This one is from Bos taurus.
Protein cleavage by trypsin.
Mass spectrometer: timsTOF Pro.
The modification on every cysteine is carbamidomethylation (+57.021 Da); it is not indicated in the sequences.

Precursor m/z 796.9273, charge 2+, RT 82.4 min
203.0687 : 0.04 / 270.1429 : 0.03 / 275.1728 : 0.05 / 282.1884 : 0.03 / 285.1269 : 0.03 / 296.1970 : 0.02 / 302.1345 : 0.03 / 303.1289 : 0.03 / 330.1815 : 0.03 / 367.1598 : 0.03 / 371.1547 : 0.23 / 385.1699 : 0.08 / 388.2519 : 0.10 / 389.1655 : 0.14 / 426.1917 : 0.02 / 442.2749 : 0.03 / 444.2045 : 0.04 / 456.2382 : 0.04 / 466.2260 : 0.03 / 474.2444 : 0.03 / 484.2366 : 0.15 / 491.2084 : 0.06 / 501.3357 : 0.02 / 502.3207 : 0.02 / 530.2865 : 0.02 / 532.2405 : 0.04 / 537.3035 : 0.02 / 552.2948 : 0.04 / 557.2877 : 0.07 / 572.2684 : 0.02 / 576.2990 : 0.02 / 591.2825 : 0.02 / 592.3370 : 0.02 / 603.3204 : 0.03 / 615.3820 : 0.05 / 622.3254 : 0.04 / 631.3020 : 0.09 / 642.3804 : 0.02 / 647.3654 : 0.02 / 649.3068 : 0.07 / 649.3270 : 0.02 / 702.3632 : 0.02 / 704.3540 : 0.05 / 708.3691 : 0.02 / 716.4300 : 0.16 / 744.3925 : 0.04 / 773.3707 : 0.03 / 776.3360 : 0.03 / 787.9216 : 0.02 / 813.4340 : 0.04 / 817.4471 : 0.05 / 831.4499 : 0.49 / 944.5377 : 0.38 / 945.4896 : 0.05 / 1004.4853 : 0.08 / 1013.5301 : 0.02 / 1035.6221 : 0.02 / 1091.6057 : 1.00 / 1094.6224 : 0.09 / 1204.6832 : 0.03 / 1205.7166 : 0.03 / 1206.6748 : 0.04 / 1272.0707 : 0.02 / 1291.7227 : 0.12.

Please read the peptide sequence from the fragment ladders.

The precursor at m/z 796.9273 with charge 2+ has a neutral mass of 1591.840 Da.

y series, read from the C-terminus, beginning at water plus a proton (19.018):
y2 275.1728: +256.1550 = a gap (could be K + Q, in either order)
y3 388.2519: +113.0791 = L/I
y4 501.3357: +113.0838 = L/I
y5 615.3820: +114.0463 = N
y6 716.4300: +101.0480 = T
y7 831.4499: +115.0199 = D
y8 944.5377: +113.0878 = L/I
y9 1091.6057: +147.0680 = F
y10 1204.6832: +113.0775 = L/I
y11 1291.7227: +87.0395 = S
Beyond the last y ion, up to the whole peptide (MH+): 301.12 = a gap (could be D + W, in either order)

b series, N-terminal residue first, counted from a proton (1.007):
b2 203.0687: +202.0614 = a gap (could be A + M, or D + S, in either order)
b3 302.1345: +99.0658 = V
b4 389.1655: +87.0310 = S
b6 649.3270: +260.1615 = a gap (could be F + L/I, in either order)

Together the steps give (202.0614 Da)VSLFLDTNLL(256.1550 Da), with each open stretch written as its mass. L = Leu or Ile.

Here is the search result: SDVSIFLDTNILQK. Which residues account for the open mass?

SD accounts for the 202.0614 gap (calc. 202.059).
QK accounts for the 256.1550 gap (calc. 256.154).
The whole peptide comes to 1591.846 Da, against 1591.840 measured.

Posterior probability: 99%
Fragment matches: b2 = 203.0687, y2 = 275.1728, b3 = 302.1345, b4-H2O = 371.1547, y3 = 388.2519, b4 = 389.1655, LDTN internal = 444.2045, b5-H2O = 484.2366, y4 = 501.3357, y9-H2O(2+) = 537.3035, y5 = 615.3820, b6-H2O = 631.3020, b6 = 649.3270, y6 = 716.4300, b7-H2O = 744.3925, parent-H2O(2+) = 787.9216, y7-H2O = 813.4340, y7 = 831.4499, y8 = 944.5377, y9 = 1091.6057, y10 = 1204.6832, y11 = 1291.7227